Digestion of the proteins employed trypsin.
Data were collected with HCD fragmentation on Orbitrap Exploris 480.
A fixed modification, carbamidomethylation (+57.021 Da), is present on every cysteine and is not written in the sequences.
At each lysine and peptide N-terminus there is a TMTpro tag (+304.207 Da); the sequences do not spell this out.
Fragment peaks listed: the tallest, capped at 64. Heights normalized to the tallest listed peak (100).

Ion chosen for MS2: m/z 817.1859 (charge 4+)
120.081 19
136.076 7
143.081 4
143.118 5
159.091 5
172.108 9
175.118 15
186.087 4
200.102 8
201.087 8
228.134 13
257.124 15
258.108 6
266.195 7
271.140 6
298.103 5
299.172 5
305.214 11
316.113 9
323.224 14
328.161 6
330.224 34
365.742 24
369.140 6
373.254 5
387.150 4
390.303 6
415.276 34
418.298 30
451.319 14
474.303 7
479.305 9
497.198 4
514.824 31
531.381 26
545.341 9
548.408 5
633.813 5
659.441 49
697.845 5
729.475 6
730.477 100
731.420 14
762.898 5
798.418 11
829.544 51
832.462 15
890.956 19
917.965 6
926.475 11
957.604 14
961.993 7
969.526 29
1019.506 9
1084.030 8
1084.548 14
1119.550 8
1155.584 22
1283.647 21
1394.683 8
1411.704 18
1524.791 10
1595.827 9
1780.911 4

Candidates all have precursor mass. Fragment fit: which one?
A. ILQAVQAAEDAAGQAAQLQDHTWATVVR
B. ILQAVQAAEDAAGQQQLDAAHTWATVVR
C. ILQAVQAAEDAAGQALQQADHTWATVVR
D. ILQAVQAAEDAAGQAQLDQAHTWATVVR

C
Count the b and y ions that match: 25 for A, 22 for B, 28 for C and 25 for D.

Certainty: 0.99
Peak assignments: 730.48 (b4); 829.54 (b5); 659.44 (b3); 418.30 (b1); 969.53 (y8); 531.38 (b2); 1155.58 (y10); 1283.65 (y11); 890.96 (y16^2+); 1411.70 (y12); 175.12 (y1); 257.12 (internal QQ); 832.46 (y7); 957.60 (b6); 731.42 (y6); 1084.55 (y9); 228.13 (internal VQ); 305.21 (intact tag); 926.48 (y17^2+); 798.42 (y14^2+); 1524.79 (y13); 1595.83 (y14); 545.34 (y5); 1019.51 (y19^2+); 316.11 (internal AED); 172.11 (internal QA-CO); 1394.68 (y12-NH3); 200.10 (internal QA); 1119.55 (y21^2+); 1084.03 (y20^2+); 201.09 (internal AE); 961.99 (y18^2+); 474.30 (y4); 271.14 (internal QAA); 328.16 (internal QQA); 258.11 (internal DAA); 390.30 (a1); 917.97 (y17-NH3^2+); 299.17 (internal QAV); 762.90 (y13^2+); 697.85 (y12-NH3^2+); 298.10 (internal AED-H2O); 373.25 (y3); 633.81 (y11-NH3^2+); 159.09 (Imm-W); 186.09 (internal GQ); 1780.91 (y16); 387.15 (internal AAED); 143.08 (internal AA)